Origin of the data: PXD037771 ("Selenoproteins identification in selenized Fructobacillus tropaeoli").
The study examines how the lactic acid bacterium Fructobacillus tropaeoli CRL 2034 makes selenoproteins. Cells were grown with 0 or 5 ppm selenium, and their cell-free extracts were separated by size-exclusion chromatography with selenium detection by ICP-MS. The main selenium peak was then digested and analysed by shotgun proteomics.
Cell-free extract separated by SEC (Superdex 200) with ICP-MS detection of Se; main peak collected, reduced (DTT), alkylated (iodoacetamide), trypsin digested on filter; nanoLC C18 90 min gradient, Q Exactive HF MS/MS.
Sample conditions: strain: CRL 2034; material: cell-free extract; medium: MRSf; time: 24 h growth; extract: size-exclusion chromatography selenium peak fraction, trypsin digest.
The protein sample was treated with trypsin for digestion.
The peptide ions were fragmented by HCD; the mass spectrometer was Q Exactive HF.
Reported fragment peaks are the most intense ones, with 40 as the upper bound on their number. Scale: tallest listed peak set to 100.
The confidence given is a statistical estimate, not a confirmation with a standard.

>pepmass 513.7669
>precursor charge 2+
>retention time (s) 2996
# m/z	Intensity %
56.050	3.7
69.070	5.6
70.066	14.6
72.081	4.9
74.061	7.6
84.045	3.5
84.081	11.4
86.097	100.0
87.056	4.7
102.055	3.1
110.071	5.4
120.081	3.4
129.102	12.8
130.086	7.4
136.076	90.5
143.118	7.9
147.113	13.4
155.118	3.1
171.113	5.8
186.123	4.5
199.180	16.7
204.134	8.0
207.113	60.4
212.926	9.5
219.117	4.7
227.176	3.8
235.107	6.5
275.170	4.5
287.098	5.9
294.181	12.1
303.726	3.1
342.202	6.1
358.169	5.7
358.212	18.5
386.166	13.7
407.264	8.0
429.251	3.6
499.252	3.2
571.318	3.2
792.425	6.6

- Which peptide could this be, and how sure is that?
    AYGDNVIFK (confidence 0.99)

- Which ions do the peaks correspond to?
  72.081 [V immonium], 84.081 [K-NH3 immonium], 86.097 [L/I immonium], 87.056 [N immonium], 120.081 [F immonium], 129.102 [y1-H2O], 130.086 [y1-NH3], 136.076 [Y immonium], 147.113 [y1], 207.113 [a2], 235.107 [b2], 287.098 [GDN internal], 294.181 [y2], 386.166 [GDNV internal], 407.264 [y3], 792.425 [y7]

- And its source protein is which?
  ATPase component (GlnQ) (FTRO_0013710, A0A3F3GZ43), residues 10 to 18.

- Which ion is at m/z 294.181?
  Identity of m/z 294.181: y2 - the last 2 residues (FK), charge 1+.

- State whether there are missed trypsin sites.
  None were missed.